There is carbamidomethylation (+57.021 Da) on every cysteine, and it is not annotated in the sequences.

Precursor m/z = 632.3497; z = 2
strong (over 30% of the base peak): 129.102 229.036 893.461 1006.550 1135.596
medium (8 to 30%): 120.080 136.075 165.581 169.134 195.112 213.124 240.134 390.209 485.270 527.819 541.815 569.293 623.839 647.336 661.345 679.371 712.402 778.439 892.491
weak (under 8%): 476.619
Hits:
1. KELDVVREIY, firm, 99%
Mods: none | Formula: C57H94N14O18 | Error: -1.7 ppm | Intensity explained: 52% | Bond coverage: 7 of 9 | Protein match: Formin-like protein 2 (FMNL2, Q96PY5) | Position in protein: 432-441 | Organism: Homo sapiens
Identified fragments: y9+ (1135.596), y8+ (1006.550), y7+ (893.461), y6+ (778.439), immonium Y (136.075), precursor-NH3++ (623.839), y5+ (679.371), b2-H2O+ (240.134), b8++ (485.270), b9++ (541.815)

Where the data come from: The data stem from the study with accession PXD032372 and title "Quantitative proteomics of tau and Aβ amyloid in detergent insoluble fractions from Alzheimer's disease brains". This sample is of Homo sapiens origin. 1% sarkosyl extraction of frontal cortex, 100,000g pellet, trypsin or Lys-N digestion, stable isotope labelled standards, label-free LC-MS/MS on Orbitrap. Experimental condition: material: frontal cortex; clinical group: Alzheimer's disease. Digestion was done with Lys-N. Instrument used: Orbitrap Eclipse. Fragmentation used: HCD.